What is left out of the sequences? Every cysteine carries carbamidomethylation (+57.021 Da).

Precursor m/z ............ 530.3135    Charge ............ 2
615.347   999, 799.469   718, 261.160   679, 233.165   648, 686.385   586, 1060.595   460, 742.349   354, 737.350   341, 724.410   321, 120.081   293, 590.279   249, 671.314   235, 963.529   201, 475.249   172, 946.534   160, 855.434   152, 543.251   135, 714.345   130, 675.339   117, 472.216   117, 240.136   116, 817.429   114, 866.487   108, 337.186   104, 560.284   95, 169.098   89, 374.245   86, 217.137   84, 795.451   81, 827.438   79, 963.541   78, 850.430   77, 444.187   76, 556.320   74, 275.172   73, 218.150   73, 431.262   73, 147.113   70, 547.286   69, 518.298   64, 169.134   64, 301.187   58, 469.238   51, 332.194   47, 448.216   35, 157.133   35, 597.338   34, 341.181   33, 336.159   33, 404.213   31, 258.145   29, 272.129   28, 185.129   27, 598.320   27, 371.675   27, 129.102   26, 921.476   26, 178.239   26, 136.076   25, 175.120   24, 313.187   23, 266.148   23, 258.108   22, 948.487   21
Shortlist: {"IFIAPSGVQK": "very high"}
Mods: none | Precursor error: +0.0 ppm | Source protein: Probable methylthioribulose-1-phosphate dehydratase (LOC113505814, A0A7E5WUD6) | Residues: 41-50 | Taxon: Trichoplusia ni | Precursor neutral mass: 1058.612 Da
Peak labels: y(1) +K (147.113) | y(2) +Q (275.172) | y(4) +GV (431.262) | y(5) +S (518.298) | y(6) +P (615.347) | y(8) +IA (799.469) | y(9) +F (946.534) | b(2) +IF (261.160) | b(3) +I (374.245) | b(7) (686.385) | y(1)-18 (129.102) | y(2)-17 (258.145) | y(6)-18 (597.338) | y(6)-17 (598.320) | a(2) (233.165) | int IA-28 (157.133) | int AP (169.098) | int IA (185.129) | int PSGV (341.181) | int PSGVQ (469.238) | F immonium (120.081)

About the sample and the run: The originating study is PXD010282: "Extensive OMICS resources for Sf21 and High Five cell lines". Species in the dataset: Spodoptera frugiperda and Trichoplusia ni. Recorded for this sample: strain: High Five; material: cells; extract: tryptic peptides, high pH reversed-phase prefractionated; method: MaxQuant Andromeda peak list, HCD FTMS. Digested with trypsin. Fragments with a clear isotope pattern were recalculated as singly charged ions.